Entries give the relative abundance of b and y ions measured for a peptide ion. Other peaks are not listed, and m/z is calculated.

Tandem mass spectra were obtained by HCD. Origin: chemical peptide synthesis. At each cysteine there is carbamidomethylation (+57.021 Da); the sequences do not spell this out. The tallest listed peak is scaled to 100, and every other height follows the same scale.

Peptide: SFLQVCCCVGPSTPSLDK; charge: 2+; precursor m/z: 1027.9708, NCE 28
235.108 ... 28 [b2]
262.140 ... 5 [y2]
348.192 ... 22 [b3]
476.250 ... 28 [b4]
559.309 ... 88 [y5]
575.319 ... 16 [b5]
660.356 ... 15 [y6]
735.349 ... 5 [b6]
844.441 ... 37 [y8]
854.379 ... 8 [y15²⁺]
901.463 ... 100 [y9]
910.921 ... 5 [y16²⁺]
1000.531 ... 22 [y10]
1154.479 ... 6 [b9]
1160.562 ... 15 [y11]
1211.501 ... 6 [b10]
1320.592 ... 25 [y12]
1480.623 ... 45 [y13]
1579.691 ... 15 [y14]

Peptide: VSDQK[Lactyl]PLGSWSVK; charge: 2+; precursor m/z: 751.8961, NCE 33
147.113 ... 8 [y1]
187.108 ... 7 [b2]
246.181 ... 3 [y2]
302.135 ... 3 [b3]
333.213 ... 7 [y3]
430.193 ... 9 [b4]
437.245 ... 4 [y8²⁺]
519.293 ... 5 [y4]
537.303 ... 2 [y9²⁺]
606.325 ... 3 [y5]
630.309 ... 9 [b5]
663.346 ... 15 [y6]
776.430 ... 5 [y7]
840.446 ... 3 [b7]
873.483 ... 100 [y8]
1073.599 ... 13 [y9]
1201.658 ... 2 [y10]
1316.684 ... 2 [y11]
1403.717 ... 2 [y12]

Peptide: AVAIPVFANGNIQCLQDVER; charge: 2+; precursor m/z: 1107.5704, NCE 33
171.113 ... 56 [b2]
175.119 ... 17 [y1]
242.150 ... 100 [b3]
304.162 ... 8 [y2]
355.234 ... 7 [b4]
403.230 ... 19 [y3]
518.257 ... 7 [y4]
646.315 ... 7 [y5]
759.400 ... 7 [y6]
919.430 ... 15 [y7]
930.457 ... 3 [y16²⁺]
1047.489 ... 19 [y8]
1160.573 ... 11 [y9]
1274.616 ... 9 [y10]
1331.637 ... 19 [y11]
1445.680 ... 21 [y12]
1516.717 ... 23 [y13]
1663.786 ... 16 [y14]
1762.854 ... 4 [y15]
1859.907 ... 42 [y16]

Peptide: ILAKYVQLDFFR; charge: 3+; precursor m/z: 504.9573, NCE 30
175.119 ... 11 [y1]
227.175 ... 38 [b2]
322.187 ... 17 [y2]
408.753 ... 5 [b7²⁺]
469.256 ... 55 [y3]
584.283 ... 81 [y4]
589.371 ... 6 [b5]
608.330 ... 43 [y9²⁺]
643.848 ... 100 [y10²⁺]
688.439 ... 12 [b6]
697.367 ... 71 [y5]
700.390 ... 77 [y11²⁺]
816.498 ... 16 [b7]
825.425 ... 48 [y6]
924.494 ... 48 [y7]
1087.557 ... 65 [y8]

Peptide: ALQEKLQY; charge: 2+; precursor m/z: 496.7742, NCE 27
182.081 ... 70 [y1]
185.128 ... 70 [b2]
310.140 ... 9 [y2]
313.187 ... 18 [b3]
404.714 ... 24 [y6²⁺]
423.224 ... 7 [y3]
442.230 ... 6 [b4]
461.256 ... 16 [y7²⁺]
551.319 ... 24 [y4]
570.325 ... 7 [b5]
680.361 ... 75 [y5]
683.409 ... 19 [b6]
808.420 ... 100 [y6]
811.467 ... 25 [b7]

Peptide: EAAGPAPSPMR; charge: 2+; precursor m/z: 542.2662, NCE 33
175.119 ... 15 [y1]
201.087 ... 17 [b2]
272.124 ... 3 [b3]
294.152 ... 13 [y5²⁺]
329.671 ... 2 [y6²⁺]
378.197 ... 12 [y7²⁺]
403.212 ... 9 [y3]
406.708 ... 4 [y8²⁺]
490.244 ... 6 [y4]
497.235 ... 2 [b6]
587.297 ... 100 [y5]
658.334 ... 15 [y6]
755.387 ... 50 [y7]
812.408 ... 37 [y8]
883.445 ... 18 [y9]